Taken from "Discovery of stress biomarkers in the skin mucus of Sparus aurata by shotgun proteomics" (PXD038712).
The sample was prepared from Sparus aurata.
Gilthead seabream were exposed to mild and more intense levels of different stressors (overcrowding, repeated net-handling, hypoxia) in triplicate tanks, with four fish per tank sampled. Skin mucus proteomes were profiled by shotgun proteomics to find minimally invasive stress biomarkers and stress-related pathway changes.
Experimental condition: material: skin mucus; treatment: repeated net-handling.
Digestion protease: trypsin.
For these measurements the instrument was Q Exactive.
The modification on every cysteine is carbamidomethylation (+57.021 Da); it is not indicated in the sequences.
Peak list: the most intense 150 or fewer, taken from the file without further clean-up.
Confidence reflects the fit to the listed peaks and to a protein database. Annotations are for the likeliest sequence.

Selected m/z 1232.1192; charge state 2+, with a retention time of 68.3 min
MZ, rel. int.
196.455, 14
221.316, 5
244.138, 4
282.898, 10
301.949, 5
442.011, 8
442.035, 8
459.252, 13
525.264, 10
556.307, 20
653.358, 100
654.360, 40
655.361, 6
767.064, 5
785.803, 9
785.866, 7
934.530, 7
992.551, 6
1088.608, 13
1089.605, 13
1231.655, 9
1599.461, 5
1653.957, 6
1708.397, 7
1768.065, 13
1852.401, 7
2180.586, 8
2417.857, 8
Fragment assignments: y4 at 459.25 | y5 +P at 556.31 | y6 +P at 653.36 | y11 at 1088.61 | y6 13C at 654.36 | y6 13C2 at 655.36 | y11 13C at 1089.61
Candidates:
- SSPFTSQVNANQNPPAAVPPPQSK	60%